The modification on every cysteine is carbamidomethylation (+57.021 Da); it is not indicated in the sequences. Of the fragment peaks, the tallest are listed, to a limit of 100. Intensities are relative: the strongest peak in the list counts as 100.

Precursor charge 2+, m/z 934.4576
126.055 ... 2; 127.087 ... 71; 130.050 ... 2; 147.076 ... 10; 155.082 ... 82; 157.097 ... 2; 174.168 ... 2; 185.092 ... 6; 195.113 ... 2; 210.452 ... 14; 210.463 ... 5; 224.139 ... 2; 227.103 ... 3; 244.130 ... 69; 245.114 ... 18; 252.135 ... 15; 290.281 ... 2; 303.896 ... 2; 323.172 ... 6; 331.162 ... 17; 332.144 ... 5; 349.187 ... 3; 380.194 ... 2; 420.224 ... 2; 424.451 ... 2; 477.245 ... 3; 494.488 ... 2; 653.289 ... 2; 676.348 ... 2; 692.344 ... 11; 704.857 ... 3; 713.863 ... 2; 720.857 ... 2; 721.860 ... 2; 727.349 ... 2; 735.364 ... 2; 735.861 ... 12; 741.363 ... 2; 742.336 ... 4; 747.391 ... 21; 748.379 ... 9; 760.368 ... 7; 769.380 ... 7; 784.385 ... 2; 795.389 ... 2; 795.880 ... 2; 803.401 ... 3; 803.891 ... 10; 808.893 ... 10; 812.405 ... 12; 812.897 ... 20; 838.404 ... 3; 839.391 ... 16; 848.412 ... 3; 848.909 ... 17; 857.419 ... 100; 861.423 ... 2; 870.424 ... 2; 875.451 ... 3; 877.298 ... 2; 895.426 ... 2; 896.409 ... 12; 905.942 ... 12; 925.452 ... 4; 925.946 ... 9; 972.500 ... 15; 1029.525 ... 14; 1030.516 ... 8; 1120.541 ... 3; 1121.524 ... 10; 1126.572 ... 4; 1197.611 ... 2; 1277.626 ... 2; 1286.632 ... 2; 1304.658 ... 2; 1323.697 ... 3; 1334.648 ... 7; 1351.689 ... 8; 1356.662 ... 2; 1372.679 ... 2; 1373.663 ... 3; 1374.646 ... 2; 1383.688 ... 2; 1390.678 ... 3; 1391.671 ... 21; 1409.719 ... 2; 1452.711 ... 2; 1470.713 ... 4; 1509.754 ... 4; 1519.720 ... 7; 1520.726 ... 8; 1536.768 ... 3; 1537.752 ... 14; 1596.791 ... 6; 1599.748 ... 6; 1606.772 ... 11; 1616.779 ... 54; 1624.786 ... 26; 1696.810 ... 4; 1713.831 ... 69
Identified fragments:
| m/z | ion |
|---|---|
| 857.419 | y17 2+ |
| 155.082 | b2 |
| 127.087 | a2 |
| 244.130 | y2 |
| 1713.831 | y17 |
| 1616.779 | y16 |
| 1624.786 | b17 |
| 1391.671 | y14 |
| 747.391 | b8 |
| 812.897 | b17 2+ |
| 331.162 | y3 |
| 848.909 | y17-NH3 2+ |
| 839.391 | y8 |
| 252.135 | b3 |
| 972.500 | b10 |
| 1537.752 | b16 |
| 1029.525 | b11 |
| 896.409 | y9 |
| 905.942 | y18 2+ |
| 1606.772 | b17-H2O |
| 808.893 | y16 2+ |
| 803.891 | b17-H2O 2+ |
| 1121.524 | y11 |
| 147.076 | y1 |
| 925.946 | parent-NH3 2+ |
| 1520.726 | b16-NH3 |
| 1351.689 | b14 |
| 1334.648 | y13 |
| 1519.720 | y15 |
| 760.368 | y15 2+ |
| 769.380 | b16 2+ |
| 1596.791 | a17 |
| 185.092 | internal-SP |
| 1599.748 | y16-NH3 |
| 323.172 | internal-PPQ |
| 742.336 | y7 |
| 1509.754 | a16 |
| 1126.572 | b12 |
| 1696.810 | y17-NH3 |
| 925.452 | parent-H2O 2+ |
| 477.245 | b5 |
| 1323.697 | a14 |
| 848.412 | y17-H2O 2+ |
| 349.187 | b4 |
| 1373.663 | y14-H2O |
| 227.103 | y2-NH3 |
| 704.857 | b15 2+ |
| 676.348 | b14 2+ |
| 420.224 | internal-PPPQ |
| 380.194 | internal-PPQG |
| 130.050 | y1-NH3 |
| 157.097 | internal-SP-CO |
| 1277.626 | y12 |
| 195.113 | internal-PP |
| 861.423 | b18 2+ |
| 1374.646 | y14-NH3 |
| 224.139 | a3 |
Peptide call: GPPPQGGRPQGPPQGQ[Deamidated]SPQ (high)
Formula: C79H122N26O27
Calculated mass: 1866.8973 Da
Share of listed intensity explained: 83%
Protein match: Salivary acidic proline-rich phosphoprotein 1/2 (PRH1, P02810)
Precursor neutral mass: 1866.901 Da
Stretches of unproven order: P9-Q10, P13-Q14

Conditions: Sample from Homo sapiens. Recorded for this sample: material: stimulated saliva; extract: LysC and trypsin digest; method: nano-LC C18 reversed phase, Q Exactive HF, top12 DDA HCD. Fragmentation type: HCD.